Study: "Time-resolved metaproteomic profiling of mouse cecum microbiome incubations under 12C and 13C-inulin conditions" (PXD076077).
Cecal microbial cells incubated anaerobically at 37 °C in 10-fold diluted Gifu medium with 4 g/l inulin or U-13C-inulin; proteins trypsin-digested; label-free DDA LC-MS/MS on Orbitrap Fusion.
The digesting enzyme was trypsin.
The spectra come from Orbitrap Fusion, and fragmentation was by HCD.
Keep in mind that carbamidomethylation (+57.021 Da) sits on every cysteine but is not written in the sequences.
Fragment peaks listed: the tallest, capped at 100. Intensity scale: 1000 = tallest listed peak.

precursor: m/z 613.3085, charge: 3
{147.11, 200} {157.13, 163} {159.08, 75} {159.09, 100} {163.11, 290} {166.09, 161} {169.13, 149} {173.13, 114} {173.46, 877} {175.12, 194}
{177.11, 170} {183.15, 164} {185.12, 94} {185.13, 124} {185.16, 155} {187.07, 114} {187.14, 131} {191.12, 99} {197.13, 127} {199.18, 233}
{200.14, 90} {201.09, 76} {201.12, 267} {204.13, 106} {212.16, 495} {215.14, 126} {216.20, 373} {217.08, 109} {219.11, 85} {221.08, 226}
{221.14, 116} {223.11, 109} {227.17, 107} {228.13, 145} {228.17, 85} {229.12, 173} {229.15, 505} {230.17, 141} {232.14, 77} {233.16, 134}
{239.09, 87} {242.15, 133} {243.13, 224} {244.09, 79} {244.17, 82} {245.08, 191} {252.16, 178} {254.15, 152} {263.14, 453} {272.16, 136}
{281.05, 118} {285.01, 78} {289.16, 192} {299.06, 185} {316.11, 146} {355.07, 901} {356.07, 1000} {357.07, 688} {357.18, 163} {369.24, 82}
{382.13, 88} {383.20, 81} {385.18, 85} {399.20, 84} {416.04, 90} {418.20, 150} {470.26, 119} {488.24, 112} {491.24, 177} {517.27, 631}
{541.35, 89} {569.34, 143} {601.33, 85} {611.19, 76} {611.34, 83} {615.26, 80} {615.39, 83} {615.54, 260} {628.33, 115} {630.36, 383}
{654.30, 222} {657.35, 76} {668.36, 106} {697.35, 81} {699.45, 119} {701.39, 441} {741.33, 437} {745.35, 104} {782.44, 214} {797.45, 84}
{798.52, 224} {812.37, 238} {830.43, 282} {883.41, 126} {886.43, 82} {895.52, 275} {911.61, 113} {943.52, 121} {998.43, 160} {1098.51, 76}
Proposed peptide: ENLITGLVDAASYNMAR
Confidence: possible, 45%
Alternative assignments: ENLLTGLVDAASYNMAR (possible, 45%)
Neutral mass: 1836.904 Da
Explained peaks for the leading candidate: y1 at 175.12, b2 at 244.09, b3 at 357.18, b4 at 470.26, y4 at 491.24, b6 at 628.33, y5 at 654.30, y6 at 741.33, y7 at 812.37, y8 at 883.41, y9 at 998.43